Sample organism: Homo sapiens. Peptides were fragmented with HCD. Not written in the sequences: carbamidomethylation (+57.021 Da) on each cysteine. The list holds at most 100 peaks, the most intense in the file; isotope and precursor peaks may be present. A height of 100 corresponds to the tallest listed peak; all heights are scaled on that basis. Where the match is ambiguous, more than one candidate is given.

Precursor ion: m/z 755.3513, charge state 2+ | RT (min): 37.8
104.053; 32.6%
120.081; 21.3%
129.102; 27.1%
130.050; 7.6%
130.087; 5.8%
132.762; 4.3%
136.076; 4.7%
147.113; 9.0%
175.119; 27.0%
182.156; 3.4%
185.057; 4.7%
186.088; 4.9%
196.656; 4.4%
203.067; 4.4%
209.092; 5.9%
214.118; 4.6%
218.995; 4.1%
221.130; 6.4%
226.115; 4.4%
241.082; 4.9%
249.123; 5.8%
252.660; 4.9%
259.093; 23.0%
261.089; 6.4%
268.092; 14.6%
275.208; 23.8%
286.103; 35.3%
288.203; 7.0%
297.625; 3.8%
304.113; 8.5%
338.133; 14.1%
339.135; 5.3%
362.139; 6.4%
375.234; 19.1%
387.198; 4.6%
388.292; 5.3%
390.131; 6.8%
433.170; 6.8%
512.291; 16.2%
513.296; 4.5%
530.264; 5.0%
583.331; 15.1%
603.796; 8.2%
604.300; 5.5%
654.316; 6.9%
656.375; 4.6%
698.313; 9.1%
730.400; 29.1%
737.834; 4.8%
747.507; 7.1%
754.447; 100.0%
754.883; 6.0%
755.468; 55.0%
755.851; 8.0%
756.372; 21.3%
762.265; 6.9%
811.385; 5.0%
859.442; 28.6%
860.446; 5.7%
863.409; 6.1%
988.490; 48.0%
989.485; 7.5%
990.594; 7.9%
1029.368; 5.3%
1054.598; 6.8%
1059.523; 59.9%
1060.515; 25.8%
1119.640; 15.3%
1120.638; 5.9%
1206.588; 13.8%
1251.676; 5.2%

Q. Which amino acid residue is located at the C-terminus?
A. Arginine, i.e. R.

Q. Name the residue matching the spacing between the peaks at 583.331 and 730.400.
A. The step is 147.069; phenylalanine (F) has residue mass 147.068 and matches it.

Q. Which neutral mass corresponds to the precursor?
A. 1508.688 Da = 2 × (m/z − 1.00728).

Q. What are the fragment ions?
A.
120.081	imm. F
175.119	y1
185.057	b2-H2O
203.067	b2
221.130	internal TF-CO
241.082	internal EE-H2O
249.123	internal TF
259.093	internal EE
286.103	b3-H2O
288.203	y2
304.113	b3
375.234	y3
433.170	b4-H2O
512.291	y4
513.296	y4+i
530.264	y9²⁺
583.331	y5
603.796	y10²⁺
604.300	y10²⁺+i
654.316	y11²⁺
730.400	y6
859.442	y7
860.446	y7+i
988.490	y8
989.485	y8+i
1059.523	y9
1206.588	y10

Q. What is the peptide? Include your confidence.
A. {"N[Deamidated]STFAEEFAHSIR": "99%"}

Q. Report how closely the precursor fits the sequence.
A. Computed m/z 755.3521, giving -1.0 ppm error.

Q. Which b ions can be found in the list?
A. b2 and b3.